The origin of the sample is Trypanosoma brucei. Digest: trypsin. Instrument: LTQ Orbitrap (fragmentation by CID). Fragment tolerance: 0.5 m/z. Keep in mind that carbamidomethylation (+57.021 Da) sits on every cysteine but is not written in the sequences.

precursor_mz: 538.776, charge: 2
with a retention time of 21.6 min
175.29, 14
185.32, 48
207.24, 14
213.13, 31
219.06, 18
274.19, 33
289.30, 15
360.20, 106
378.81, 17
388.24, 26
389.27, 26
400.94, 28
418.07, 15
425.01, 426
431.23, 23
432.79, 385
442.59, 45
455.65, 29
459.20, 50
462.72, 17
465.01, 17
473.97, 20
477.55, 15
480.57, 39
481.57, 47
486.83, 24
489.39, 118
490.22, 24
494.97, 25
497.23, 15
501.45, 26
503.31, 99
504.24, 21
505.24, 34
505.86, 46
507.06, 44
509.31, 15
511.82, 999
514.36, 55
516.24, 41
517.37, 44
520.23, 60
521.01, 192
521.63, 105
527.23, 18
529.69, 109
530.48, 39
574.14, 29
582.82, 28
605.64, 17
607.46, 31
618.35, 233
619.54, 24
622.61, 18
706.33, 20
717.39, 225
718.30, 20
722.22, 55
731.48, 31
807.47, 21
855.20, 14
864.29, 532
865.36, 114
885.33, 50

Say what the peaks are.
274.19 y2+, 388.24 y3+, 503.31 y4+, 618.35 y5+, 717.39 y6+, 864.29 y7+, 432.79 y7++, 489.39 y8++, 213.13 b2+, 360.20 b3+, 459.20 b4+, 885.33 b8-NH3+, 185.32 a2+, 529.69 p-H2O++, 504.24 y4+ isotope, 619.54 y5+ isotope, 718.30 y6+ isotope, 865.36 y7+ isotope

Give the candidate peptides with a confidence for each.
VIM(ox)VDDNVR
Certainty: confident

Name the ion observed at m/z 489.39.
The peak at m/z 489.39 is the ion y8++, which here means the last 8 residues (IMVDDNVR), charge 2+.

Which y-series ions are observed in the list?
y2, y3, y4, y5, y6, y7 and y8.

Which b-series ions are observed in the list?
b2, b3 and b4.

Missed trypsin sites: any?
None.